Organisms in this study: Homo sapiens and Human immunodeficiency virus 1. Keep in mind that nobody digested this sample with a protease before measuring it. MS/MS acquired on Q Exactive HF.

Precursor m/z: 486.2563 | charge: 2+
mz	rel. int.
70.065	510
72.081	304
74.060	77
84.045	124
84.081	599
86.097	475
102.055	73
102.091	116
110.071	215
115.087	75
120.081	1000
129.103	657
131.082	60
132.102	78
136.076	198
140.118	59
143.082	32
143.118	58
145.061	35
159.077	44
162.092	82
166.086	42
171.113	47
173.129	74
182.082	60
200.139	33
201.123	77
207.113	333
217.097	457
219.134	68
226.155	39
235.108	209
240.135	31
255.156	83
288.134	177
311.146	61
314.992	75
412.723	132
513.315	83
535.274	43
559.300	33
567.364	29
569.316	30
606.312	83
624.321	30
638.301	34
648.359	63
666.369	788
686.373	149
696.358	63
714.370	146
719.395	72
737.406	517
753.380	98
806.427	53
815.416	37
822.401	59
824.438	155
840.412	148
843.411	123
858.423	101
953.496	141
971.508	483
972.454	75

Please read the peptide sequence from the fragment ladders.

The precursor has m/z 486.2563 and charge 2+, which gives a neutral mass of 970.498 Da.

For the y series, read from the C-terminus and start from water plus a proton (19.018):
y1 132.102: +113.084 = L/I
y2 219.134: +87.032 = S
y ion 569.316: +350.182 = an open gap
y ion 666.369: +97.053 = P
y ion 737.406: +71.037 = A
y ion 824.438: +87.032 = S
Between the last y ion and the whole peptide (MH+): 147.07 = F

From the N-terminus, the b series, with one proton (1.007) as its origin:
b2 235.108: +234.101 = a gap, perhaps A + Y, or F + S, or H + P
b ion 559.300: +324.192 = an open gap
b ion 696.358: +137.058 = H
b ion 753.380: +57.022 = G
b ion 840.412: +87.032 = S
Remaining mass between the last b ion and MH+ - H2O: 113.08 = L/I

Across the two ladders, b 559.300 to the complement of y 569.316: 156.10 = R

Calculated mass 970.498 Da; matched peptide FSAPRHGSL. Note that the steps do not separate L from I.

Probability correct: 0.99
Annotation: 70.065 (immonium P); 86.097 (immonium L/I); 110.071 (immonium H); 120.081 (immonium F); 131.082 (SA-CO internal); 132.102 (y1); 145.061 (GS internal); 159.077 (SA internal); 201.123 (y2-H2O); 207.113 (y4(2+)); 217.097 (b2-H2O); 219.134 (y2); 235.108 (b2); 288.134 (b3-H2O); 412.723 (y8(2+)); 535.274 (PRHGS internal); 559.300 (b5); 569.316 (y5); 648.359 (y6-H2O); 666.369 (y6); 696.358 (b6); 719.395 (y7-H2O); 737.406 (y7); 753.380 (b7); 806.427 (y8-H2O); 822.401 (b8-H2O); 824.438 (y8); 840.412 (b8); 971.508 (parent)